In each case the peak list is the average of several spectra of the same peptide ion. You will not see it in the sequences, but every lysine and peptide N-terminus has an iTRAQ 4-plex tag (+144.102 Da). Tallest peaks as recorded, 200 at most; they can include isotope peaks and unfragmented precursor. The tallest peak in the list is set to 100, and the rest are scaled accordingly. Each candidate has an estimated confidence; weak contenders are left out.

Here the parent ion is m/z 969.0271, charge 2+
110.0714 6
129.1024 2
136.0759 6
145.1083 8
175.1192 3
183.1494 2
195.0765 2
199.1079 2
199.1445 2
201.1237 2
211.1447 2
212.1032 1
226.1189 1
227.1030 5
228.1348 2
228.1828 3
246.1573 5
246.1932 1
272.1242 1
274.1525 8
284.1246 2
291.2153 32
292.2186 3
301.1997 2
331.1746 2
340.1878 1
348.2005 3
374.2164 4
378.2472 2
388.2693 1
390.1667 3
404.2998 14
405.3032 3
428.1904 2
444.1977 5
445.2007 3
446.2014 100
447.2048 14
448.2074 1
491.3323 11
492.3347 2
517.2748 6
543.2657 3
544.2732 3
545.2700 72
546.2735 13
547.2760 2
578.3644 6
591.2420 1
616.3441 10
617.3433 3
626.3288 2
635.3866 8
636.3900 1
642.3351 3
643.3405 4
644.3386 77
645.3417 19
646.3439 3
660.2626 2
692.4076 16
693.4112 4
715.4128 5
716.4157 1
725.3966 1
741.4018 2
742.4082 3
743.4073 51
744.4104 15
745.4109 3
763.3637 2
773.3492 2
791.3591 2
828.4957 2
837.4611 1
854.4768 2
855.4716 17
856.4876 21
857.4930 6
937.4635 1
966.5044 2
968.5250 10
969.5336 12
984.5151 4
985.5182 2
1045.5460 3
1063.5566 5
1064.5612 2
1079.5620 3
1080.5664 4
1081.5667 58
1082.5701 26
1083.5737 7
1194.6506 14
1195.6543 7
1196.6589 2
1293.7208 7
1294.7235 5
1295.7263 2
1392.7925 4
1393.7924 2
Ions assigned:
291.2153  y1
404.2998  y2
491.3323  y3
578.3644  y4
635.3866  y5
692.4076  y6
855.4716  y7
984.5151  y8
1081.5667  y9
1194.6506  y10
1293.7208  y11
1392.7925  y12
274.1525  b1
331.1746  b2
446.2014  b3
545.2700  b4
644.3386  b5
743.4073  b6
856.4876  b7
837.4611  y7-H2O
966.5044  y8-H2O
1063.5566  y9-H2O
428.1904  b3-H2O
626.3288  b5-H2O
725.3966  b6-H2O
246.1573  a1
517.2748  a4
616.3441  a5
715.4128  a6
828.4957  a7
183.1494  int(LP-CO)
199.1079  int(PE-CO)
199.1445  int(VV)
201.1237  int(SL)
211.1447  int(LP)
227.1030  int(PE)
272.1242  int(GDV)
340.1878  int(LPE)
390.1667  int(PEY)
591.2420  int(PEYGGS)
136.0759  Y immonium
145.1083  whole tag
292.2186  y1 13C
405.3032  y2 13C
447.2048  b3 13C
448.2074  b3 13C2
492.3347  y3 13C
546.2735  b4 13C
547.2760  b4 13C2
617.3433  a5 13C
636.3900  y5 13C
645.3417  b5 13C
646.3439  b5 13C2
693.4112  y6 13C
716.4157  a6 13C
744.4104  b6 13C
745.4109  b6 13C2
857.4930  b7 13C
985.5182  y8 13C
1064.5612  y9-H2O 13C
1082.5701  y9 13C
1083.5737  y9 13C2
1195.6543  y10 13C
1196.6589  y10 13C2
1294.7235  y11 13C
1295.7263  y11 13C2
1393.7924  y12 13C
Match: EGDVVVLPEYGGSSLK
Confidence: 99%
Other possibilities: none
PTMs: only the fixed ones; Formula: C81[13C]6H141N19[15N]2O28; Backbone bonds with an ion: 15 of 15; Residues the ladder does not order: none

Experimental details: Derived from Plasmodium falciparum. The technique used to fragment the peptides was HCD.